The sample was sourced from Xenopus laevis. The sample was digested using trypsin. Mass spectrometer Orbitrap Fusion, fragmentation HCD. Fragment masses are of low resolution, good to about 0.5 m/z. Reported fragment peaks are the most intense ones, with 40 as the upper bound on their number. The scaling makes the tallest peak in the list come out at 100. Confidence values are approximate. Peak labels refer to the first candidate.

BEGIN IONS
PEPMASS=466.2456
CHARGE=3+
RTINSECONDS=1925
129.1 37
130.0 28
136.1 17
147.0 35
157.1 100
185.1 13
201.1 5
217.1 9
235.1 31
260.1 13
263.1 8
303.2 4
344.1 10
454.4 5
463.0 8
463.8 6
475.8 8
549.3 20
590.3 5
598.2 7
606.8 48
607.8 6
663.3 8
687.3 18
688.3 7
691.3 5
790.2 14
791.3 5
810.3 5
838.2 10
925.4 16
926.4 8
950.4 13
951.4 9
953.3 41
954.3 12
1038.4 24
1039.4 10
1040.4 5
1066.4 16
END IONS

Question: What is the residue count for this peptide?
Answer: Residue count: 12.

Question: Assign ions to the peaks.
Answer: 147.0 = y1 | 260.1 = y2 | 950.4 = y8 | 475.8 = y8++ | 549.3 = y9++ | 606.8 = y10++ | 663.3 = y11++ | 185.1 = b2 | 129.1 = y1-H2O | 463.0 = y4-NH3 | 157.1 = a2 | 136.1 = imm Y | 951.4 = y8 M+1

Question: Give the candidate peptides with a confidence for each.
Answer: AIDFAERNGYIK (very high, 99%)

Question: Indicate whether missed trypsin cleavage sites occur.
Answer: Yes, 1; the enzyme did not cut after R7.